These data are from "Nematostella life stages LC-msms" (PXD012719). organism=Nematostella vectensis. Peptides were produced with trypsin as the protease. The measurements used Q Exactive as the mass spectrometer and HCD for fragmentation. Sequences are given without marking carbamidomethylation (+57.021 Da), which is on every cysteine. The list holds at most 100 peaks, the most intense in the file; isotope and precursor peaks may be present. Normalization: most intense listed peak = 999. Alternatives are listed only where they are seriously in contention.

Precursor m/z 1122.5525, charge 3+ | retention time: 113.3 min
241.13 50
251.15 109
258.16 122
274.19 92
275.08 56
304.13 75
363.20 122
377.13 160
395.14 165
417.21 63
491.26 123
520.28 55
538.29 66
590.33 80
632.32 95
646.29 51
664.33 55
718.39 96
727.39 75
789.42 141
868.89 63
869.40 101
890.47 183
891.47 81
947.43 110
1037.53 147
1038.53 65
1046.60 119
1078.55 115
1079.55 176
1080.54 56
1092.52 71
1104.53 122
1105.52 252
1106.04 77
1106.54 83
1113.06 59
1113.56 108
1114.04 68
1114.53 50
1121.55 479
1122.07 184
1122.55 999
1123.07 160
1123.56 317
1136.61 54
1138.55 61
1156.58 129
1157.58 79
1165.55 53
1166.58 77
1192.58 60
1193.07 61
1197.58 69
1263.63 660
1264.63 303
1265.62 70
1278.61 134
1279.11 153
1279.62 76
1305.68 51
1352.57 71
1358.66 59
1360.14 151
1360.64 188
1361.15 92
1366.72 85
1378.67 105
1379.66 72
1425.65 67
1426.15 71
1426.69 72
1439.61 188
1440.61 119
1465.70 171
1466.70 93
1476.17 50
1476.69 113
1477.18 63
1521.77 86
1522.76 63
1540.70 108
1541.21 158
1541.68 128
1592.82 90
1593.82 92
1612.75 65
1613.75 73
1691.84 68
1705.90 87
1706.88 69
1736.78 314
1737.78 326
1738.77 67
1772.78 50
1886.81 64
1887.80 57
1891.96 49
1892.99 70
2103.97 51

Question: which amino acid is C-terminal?
Arginine, R.

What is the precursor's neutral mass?
Computed: 3364.636 Da. Method: (m/z − 1.00728) × 3.

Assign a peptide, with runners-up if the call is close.
ELKDLQAQTEPIINCFSDPEFTAQVQSTR
Confidence: 99%
Could also be: none

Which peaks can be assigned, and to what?
258.16 -> y2-H2O+, 363.20 -> y3+, 377.13 -> internal-CFS-H2O, 395.14 -> internal-CFS, 491.26 -> y4+, 590.33 -> y5+, 632.32 -> y11++, 718.39 -> y6+, 727.39 -> b6+, 789.42 -> y7+, 890.47 -> y8+, 891.47 -> y8+ M+1, 1037.53 -> y9+, 1038.53 -> y9+ M+1, 1105.52 -> y19++, 1106.04 -> y19++ M+1, 1106.54 -> y19++ M+2, 1138.55 -> b10-H2O+, 1156.58 -> b10+, 1157.58 -> b10+ M+1, 1166.58 -> y10+, 1263.63 -> y11+, 1264.63 -> y11+ M+1, 1366.72 -> b12+, 1378.67 -> y12+, 1465.70 -> y13+, 1466.70 -> y13+ M+1, 1612.75 -> y14+, 1613.75 -> y14+ M+1, 1772.78 -> y15+, 1886.81 -> y16+, 1887.80 -> y16+ M+1

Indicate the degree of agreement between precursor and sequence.
theoretical_mz=1122.5488; error=+3.3 ppm.

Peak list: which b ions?
b6, b10 and b12.